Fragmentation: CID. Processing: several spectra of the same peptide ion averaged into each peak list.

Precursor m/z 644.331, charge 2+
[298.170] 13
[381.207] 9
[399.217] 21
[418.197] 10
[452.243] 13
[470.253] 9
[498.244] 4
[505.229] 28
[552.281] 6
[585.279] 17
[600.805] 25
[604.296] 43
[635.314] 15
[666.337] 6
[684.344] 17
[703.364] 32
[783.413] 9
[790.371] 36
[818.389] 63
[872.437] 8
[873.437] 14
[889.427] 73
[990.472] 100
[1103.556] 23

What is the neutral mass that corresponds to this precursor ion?
M = (m/z − 1.00728) × 2 = 1286.647 Da.

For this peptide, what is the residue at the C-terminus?
Arginine, symbol R.

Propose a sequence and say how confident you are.
  SPITADVVSGADR (99%)

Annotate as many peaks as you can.
b3+ = 298.17 | b4-H2O+ = 381.21 | b4+ = 399.22 | y4+ = 418.20 | b5-H2O+ = 452.24 | b5+ = 470.25 | PITAD internal = 498.24 | y5+ = 505.23 | y11++ = 552.28 | b6+ = 585.28 | y12++ = 600.81 | y6+ = 604.30 | parent-H2O++ = 635.31 | b7-H2O+ = 666.34 | b7+ = 684.34 | y7+ = 703.36 | b8+ = 783.41 | y8+ = 818.39 | y9+ = 889.43 | y10+ = 990.47 | y11+ = 1103.56